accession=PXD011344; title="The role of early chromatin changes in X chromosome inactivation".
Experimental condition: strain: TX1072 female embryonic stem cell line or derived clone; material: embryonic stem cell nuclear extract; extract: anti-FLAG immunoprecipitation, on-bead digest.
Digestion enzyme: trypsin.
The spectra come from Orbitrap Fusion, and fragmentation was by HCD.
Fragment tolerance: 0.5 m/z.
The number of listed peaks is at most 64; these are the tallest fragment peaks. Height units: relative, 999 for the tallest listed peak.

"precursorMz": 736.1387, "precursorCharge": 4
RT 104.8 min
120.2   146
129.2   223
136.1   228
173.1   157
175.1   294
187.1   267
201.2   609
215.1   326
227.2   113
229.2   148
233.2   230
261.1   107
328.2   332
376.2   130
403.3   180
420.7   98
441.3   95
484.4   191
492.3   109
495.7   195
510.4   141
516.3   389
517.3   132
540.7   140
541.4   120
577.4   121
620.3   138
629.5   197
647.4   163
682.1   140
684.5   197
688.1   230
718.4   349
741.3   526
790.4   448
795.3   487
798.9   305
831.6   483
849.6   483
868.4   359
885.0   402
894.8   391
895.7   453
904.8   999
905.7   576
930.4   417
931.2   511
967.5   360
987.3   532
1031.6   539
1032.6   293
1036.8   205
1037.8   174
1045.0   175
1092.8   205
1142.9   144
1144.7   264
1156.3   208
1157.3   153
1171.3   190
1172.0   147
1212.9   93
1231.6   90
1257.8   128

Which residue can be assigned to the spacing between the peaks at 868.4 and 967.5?
The interval measures 99.1 and matches valine (V), residue mass 99.1.

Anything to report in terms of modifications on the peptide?
No, nothing to report.

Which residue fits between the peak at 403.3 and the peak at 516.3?
Observed 113.0, residue mass 113.1, matched to leucine or isoleucine (L/I).

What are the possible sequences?
DIDGRTPLVLATQMCRPTICQLLIDR
Reliability: 0.99
Other contenders: none in contention

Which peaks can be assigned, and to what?
  175.1 y1
  201.2 a2
  229.2 b2
  403.3 y3
  484.4 b9++
  516.3 y4
  517.3 y4 M+1
  629.5 y5
  682.1 b13-H2O++
  798.9 b15-H2O++
  868.4 b8
  885.0 b24+++
  895.7 y15++
  931.2 y16++
  967.5 b9
  1142.9 y20++